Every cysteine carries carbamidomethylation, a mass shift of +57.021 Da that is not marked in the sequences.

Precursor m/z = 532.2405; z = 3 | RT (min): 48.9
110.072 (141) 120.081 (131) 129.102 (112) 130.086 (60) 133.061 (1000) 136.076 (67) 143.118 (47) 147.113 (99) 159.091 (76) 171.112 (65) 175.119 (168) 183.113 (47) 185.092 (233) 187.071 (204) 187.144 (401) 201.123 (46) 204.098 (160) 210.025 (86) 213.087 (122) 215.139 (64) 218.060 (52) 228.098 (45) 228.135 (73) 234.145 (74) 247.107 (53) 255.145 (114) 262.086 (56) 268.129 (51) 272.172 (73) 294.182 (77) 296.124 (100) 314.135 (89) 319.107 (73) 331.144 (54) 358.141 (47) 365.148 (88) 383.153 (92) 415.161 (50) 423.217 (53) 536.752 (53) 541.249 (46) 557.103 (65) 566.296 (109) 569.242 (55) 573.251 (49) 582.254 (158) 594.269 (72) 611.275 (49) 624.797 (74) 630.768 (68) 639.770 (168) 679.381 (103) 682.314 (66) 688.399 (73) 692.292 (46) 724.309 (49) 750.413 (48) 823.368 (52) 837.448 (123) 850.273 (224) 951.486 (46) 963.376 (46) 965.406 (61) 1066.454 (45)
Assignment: DPTSWHVHTCGLAN
ID confidence: 0.99
Mods: only the fixed ones; Elemental formula: C68H99N21O22S; Error: +0.2 ppm; Cleavages seen: 7 of 13; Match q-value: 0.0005; From protein: Aryl-hydrocarbon-interacting protein-like 1 (Aipl1, Q924K1); Position in protein: 112-125; Order not shown by the fragments: D1-P2, S4-H6, H8-G11
What each peak is:
110.07 → imm. H
133.06 → y1
159.09 → imm. W
185.09 → a2
187.07 → y2-NH3
204.10 → y2
213.09 → b2
296.12 → b3-H2O
314.14 → b3
319.11 → internal TCG
331.14 → internal CGL
383.15 → b4-H2O
423.22 → internal WHV
630.77 → b11-H2O^2
639.77 → b11^2
724.31 → b6
823.37 → b7

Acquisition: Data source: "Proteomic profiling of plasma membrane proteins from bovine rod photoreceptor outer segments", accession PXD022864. The study's record names Bos taurus and Mus musculus. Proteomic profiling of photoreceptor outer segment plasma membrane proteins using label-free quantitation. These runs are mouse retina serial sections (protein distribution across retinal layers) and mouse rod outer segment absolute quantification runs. Protein cleavage by trypsin. The fragmentation method was HCD, and the measurements were made on Q Exactive HF.